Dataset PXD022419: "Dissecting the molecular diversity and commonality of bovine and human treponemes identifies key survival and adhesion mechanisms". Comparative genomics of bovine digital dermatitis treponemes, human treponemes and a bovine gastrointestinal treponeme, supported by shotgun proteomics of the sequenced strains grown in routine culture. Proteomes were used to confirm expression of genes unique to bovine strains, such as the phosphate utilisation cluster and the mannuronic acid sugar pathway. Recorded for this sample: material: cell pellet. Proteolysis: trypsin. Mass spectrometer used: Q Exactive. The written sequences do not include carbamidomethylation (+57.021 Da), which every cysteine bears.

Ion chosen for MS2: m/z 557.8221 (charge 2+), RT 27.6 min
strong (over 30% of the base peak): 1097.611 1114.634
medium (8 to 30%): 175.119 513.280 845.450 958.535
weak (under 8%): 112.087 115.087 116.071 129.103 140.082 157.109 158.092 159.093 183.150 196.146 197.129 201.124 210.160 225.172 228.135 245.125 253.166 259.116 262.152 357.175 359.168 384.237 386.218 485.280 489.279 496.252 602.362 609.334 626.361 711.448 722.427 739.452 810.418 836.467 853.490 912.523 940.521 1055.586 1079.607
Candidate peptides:
1. RLNEIINSR	0.99
Molecular formula: C46H83N17O15
Calculated monoisotopic mass: 1113.6255 Da
Mass error: +3.8 ppm
Matched intensity: 75%
Precursor neutral mass: 1113.630 Da
Labelled peaks: 1114.634 parent, 513.280 b_4, 958.535 y_8, 845.450 y_7, 175.119 y_1, 626.361 b_5, 496.252 b_4-NH3, 112.087 Imm-R-NH3, 158.092 y_1-NH3, 739.452 b_6, 853.490 b_7, 711.448 a_6, 602.362 y_5, 609.334 b_5-NH3, 245.125 y_2-NH3, 359.168 y_3-NH3, 157.109 y_1-H2O, 489.279 y_4, 357.175 int LNE, 722.427 b_6-NH3, 836.467 b_7-NH3, 262.152 y_2, 253.166 b_2-NH3, 485.280 a_4, 912.523 a_8, 940.521 b_8, 384.237 b_3